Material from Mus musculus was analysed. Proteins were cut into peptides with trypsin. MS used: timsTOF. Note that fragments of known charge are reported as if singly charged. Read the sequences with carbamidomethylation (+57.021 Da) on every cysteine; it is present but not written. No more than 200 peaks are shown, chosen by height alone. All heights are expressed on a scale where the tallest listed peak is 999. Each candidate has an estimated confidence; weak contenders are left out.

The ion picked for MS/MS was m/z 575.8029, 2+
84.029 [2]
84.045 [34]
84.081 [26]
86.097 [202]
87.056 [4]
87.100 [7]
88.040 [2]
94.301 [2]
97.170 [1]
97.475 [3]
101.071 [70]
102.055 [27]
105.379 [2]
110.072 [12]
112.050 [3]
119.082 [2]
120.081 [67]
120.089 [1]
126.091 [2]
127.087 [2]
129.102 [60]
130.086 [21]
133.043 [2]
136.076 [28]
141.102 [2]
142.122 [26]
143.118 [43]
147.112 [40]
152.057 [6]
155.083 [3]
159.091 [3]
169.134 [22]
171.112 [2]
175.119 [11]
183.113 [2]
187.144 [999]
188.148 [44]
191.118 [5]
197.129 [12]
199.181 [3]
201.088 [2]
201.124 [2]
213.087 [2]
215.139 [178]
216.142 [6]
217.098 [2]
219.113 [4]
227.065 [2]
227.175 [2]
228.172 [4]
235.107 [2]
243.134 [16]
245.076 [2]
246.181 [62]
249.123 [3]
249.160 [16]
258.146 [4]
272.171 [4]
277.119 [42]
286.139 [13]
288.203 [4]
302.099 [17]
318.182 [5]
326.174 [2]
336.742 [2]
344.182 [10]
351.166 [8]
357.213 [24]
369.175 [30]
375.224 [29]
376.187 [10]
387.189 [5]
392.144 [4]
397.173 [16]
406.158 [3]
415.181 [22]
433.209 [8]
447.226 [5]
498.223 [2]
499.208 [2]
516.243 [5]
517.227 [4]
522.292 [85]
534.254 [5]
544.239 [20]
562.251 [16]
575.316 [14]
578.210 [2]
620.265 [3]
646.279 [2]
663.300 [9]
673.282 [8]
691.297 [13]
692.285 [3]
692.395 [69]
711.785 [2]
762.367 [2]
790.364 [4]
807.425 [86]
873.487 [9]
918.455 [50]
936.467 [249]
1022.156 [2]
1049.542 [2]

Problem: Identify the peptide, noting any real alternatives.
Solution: TIEDTLMTVK (0.99)

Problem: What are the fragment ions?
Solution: 147.11 y1, 246.18 y2, 692.40 y6, 807.43 y7, 936.47 y8, 1049.54 y9, 215.14 b2, 344.18 b3, 129.10 y1-H2O, 130.09 y1-NH3, 228.17 y2-H2O, 918.46 y8-H2O, 197.13 b2-H2O, 326.17 b3-H2O, 187.14 a2, 183.11 int TV-H2O, 201.12 int TV, 227.07 int ED-H2O, 243.13 int IE, 245.08 int ED, 447.23 int TLMT, 84.05 imm. E-H2O, 84.08 imm. K-NH3, 86.10 imm. L/I, 88.04 imm. D, 102.06 imm. E, 87.10 imm. L/I isotope, 188.15 a2 isotope, 216.14 b2 isotope